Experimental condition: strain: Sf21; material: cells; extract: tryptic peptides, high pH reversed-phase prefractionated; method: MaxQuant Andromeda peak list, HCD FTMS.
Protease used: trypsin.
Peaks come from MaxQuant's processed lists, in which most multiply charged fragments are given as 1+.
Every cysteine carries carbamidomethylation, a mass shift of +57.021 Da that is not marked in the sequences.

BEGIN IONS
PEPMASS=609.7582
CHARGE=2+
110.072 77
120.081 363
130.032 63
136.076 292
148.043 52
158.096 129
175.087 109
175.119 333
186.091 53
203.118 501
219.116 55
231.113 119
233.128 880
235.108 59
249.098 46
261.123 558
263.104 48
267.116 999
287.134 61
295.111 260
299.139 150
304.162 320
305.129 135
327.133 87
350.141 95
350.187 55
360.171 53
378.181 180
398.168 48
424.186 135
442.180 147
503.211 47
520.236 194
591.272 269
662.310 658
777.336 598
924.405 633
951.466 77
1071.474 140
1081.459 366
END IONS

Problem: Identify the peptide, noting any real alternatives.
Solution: M[Oxidation]FFDAASEER [0.99]

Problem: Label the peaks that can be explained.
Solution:
| m/z | ion |
|---|---|
| 175.119 | y1 |
| 304.162 | y2 |
| 520.236 | y4 |
| 591.272 | y5 |
| 662.310 | y6 |
| 777.336 | y7 |
| 924.405 | y8 |
| 1071.474 | y9 |
| 295.111 | b2 |
| 442.180 | b3 |
| 287.134 | y2-NH3 |
| 503.211 | y4-NH3 |
| 231.113 | b2-CH4SO |
| 378.181 | b3-CH4SO |
| 267.116 | a2 |
| 235.108 | FD-CO internal |
| 263.104 | FD internal |
| 120.081 | immonium F |